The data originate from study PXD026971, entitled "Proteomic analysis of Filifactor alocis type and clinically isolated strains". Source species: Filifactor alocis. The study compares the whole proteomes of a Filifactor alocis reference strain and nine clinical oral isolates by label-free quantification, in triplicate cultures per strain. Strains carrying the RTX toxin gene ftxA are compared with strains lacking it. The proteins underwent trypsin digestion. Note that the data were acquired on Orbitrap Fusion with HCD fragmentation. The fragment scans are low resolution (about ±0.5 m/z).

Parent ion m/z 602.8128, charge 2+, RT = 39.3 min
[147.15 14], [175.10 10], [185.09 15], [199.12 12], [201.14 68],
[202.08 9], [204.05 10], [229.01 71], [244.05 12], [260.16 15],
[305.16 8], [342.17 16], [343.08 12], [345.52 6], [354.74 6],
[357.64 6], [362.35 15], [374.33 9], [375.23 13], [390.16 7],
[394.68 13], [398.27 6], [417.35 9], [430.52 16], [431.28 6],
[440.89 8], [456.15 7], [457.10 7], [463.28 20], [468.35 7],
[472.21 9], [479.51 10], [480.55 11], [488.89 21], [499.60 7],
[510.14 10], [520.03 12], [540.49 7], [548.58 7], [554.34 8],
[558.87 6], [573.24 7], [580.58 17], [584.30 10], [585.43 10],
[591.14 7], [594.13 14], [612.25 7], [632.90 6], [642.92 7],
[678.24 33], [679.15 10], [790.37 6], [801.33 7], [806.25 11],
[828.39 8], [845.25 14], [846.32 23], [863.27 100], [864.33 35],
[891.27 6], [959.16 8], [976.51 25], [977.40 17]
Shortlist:
#1 DLIGQSQTGTGK (very strong)
Formula: C49H85N15O20; Monoisotopic mass: 1203.6095 Da; Error: +1.3 ppm; Backbone bonds with an ion: 10 of 11; Protein match: ATP-dependent RNA helicase CshA (HMPREF0389_00097, D6GR92); Residues whose order the peaks leave open: D1-L2
Fragment ions: 147.15 (y1), 201.14 (a2), 204.05 (y2), 229.01 (b2), 305.16 (y3), 342.17 (b3), 362.35 (y4), 463.28 (y5), 488.89 (y10^2), 510.14 (b5-17), 573.24 (y6-18), 591.14 (y6), 594.13 (precursor-18^2), 678.24 (y7), 679.15 (y7 iso1), 806.25 (y8), 846.32 (y9-17), 863.27 (y9), 864.33 (y9 iso1), 976.51 (y10), 977.40 (y10 iso1)